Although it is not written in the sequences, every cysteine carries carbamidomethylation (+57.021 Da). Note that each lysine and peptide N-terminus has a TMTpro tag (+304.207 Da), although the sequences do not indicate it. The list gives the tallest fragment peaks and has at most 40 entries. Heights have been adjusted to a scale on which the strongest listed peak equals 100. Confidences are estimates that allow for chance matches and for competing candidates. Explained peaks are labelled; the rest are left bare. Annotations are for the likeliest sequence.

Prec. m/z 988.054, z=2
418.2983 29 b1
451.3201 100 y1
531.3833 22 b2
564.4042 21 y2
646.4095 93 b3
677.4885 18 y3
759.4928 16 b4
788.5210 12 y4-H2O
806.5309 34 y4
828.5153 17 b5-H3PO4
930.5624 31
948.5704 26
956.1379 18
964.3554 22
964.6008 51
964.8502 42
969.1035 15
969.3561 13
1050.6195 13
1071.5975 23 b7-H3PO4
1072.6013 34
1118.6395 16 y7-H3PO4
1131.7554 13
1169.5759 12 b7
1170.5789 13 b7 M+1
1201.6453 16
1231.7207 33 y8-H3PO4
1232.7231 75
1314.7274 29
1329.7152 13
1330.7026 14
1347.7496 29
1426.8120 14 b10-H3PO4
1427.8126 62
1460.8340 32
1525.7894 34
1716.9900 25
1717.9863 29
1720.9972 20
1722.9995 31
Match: LLDLS(ph)QDELIK
How sure: 99%
Next best: none in contention
Modifications: phosphorylation on S5; Calculated monoisotopic mass: 1974.0936 Da; Cleavages seen: 8 of 10; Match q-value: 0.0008; Protein's organism: Plasmodium falciparum

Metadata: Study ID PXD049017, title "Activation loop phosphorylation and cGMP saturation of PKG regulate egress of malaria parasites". Source species: Plasmodium falciparum 3D7. Experimental condition: strain: 3D7; material: schizonts; treatment: compound 2 for 2 h then washout for 15 min; extract: phosphopeptides (SMOAC TiO2 and Fe-NTA), high pH reversed-phase fraction; tmt mix: PKG-GFP control, pkg T695A and pkg T695E lines (rapamycin treated), 3 biological x 2 technical replicates; fraction: 4. Peptides were produced with trypsin as the protease. Acquired on Orbitrap Eclipse with CID.